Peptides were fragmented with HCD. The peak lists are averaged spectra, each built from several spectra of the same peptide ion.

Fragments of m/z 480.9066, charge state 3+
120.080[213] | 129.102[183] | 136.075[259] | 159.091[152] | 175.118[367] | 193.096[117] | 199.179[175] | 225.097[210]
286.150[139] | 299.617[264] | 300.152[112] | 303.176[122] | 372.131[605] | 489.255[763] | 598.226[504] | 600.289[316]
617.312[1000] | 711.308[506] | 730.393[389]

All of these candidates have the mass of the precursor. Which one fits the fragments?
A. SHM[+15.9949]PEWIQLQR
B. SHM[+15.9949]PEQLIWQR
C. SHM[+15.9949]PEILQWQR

Which one? C, SHM[+15.9949]PEILQWQR.

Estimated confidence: high
Marked peaks: 175.118: y1, 303.176: y2, 489.255: y3, 617.312: y4, 730.393: y5, 225.097: b2, 372.131: b3, 598.226: b5, 299.617: b5^2, 711.308: b6, 286.150: y2-17, 600.289: y4-17, 159.091: imm(W)